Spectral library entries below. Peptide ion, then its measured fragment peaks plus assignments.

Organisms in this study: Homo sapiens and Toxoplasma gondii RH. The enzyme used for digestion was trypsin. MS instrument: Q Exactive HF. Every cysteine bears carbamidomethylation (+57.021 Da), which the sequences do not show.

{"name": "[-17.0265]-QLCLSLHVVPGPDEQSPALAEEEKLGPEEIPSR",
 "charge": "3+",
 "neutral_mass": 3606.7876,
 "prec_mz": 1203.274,
 "peak_list": {"359.205": [3, "y3+"], "385.155": [3, "b3+"], "472.289": [3, "y4+"], "567.258": [3, "b5-H2O+"], "585.272": [2, "b5+"], "599.374": 3, "680.343": [3, "b6-H2O+"], "711.294": 3, "807.425": [7, "a7+"], "827.427": [11, "y7+"], "835.413": [26, "b7+"], "879.388": 4, "884.449": [41, "y8+"], "906.487": [2, "a8+"], "921.467": 2, "932.987": [11, "y17++"], "934.484": [36, "b8+"], "955.451": 3, "976.508": [3, "y18++"], "992.458": 4, "997.534": [22, "y9+"], "1033.552": [76, "b9+"], "1044.344": 3, "1063.506": 3, "1105.055": [7, "y20++"], "1125.633": [10, "y10+"], "1146.553": 6, "1195.134": 5, "1211.589": 3, "1240.101": 5, "1254.665": [8, "y11+"], "1279.121": [12, "y24-H2O++"], "1288.131": [100, "y24++"], "1337.667": [25, "y25++"], "1383.706": [9, "y12+"], "1512.752": [14, "y13+"], "1583.777": 20, "1604.785": 14, "1741.830": 16, "1864.967": [24, "y17+"]}}
ID confidence: almost certain, 99%

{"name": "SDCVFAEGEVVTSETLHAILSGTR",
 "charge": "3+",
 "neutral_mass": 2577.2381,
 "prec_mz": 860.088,
 "peak_list": {"120.081": [1, "imm. F"], "133.043": [2, "imm. C(cam)"], "175.119": [2, "y1+"], "229.118": [1, "int. EV"], "232.112": [2, "int. CV-CO"], "258.132": 4, "260.108": [2, "int. CV"], "272.088": 6, "276.066": [1, "int. DC"], "286.141": [2, "int. GEV"], "343.162": 2, "363.097": [10, "b3+"], "371.155": 5, "387.150": [2, "int. AEGE"], "420.225": [4, "y4+"], "444.214": 2, "462.165": [3, "b4+"], "488.326": 3, "509.247": 2, "533.305": [6, "y5+"], "557.292": 2, "588.281": 2, "633.296": 5, "646.398": [4, "y6+"], "693.381": [3, "y13++"], "717.421": [19, "y7+"], "742.914": [5, "y14++"], "763.378": 4, "786.472": 5, "846.461": 12, "854.484": [31, "y8+"], "967.579": [9, "y9+"], "1068.619": [14, "y10+"], "1105.566": 13, "1106.572": 29, "1197.651": [29, "y11+"], "1262.654": 14, "1284.691": [42, "y12+"], "1385.737": [100, "y13+"], "1484.803": [61, "y14+"]}}
ID confidence: almost certain, 99%

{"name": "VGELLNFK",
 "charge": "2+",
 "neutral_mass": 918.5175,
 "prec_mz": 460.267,
 "peak_list": {"110.072": 2, "120.081": [11, "imm. F"], "129.103": [3, "a2+"], "136.076": 3, "147.113": [3, "y1+"], "157.097": [3, "b2+"], "175.120": 2, "215.139": [2, "int. EL-CO"], "228.135": [3, "int. LN"], "233.165": 6, "243.134": [3, "int. EL"], "266.126": 2, "286.141": [3, "b3+"], "294.182": [10, "y2+"], "300.155": [10, "int. GEL"], "341.218": [3, "int. LLN"], "362.183": 3, "380.139": 3, "391.200": [10, "y3-NH3+"], "398.150": 8, "408.226": [22, "y3+"], "413.240": [2, "int. GELL"], "504.278": [3, "y4-NH3+"], "521.310": [22, "y4+"], "531.305": 5, "544.238": 2, "593.337": 4, "611.308": 2, "618.355": 4, "622.272": 2, "634.395": [25, "y5+"], "639.285": 7, "646.333": 6, "657.309": 9, "674.365": 2, "745.417": 9, "763.437": [12, "y6+"], "770.386": 6, "803.436": [11, "y7-NH3+"], "820.458": [100, "y7+"]}}
ID confidence: almost certain, 99%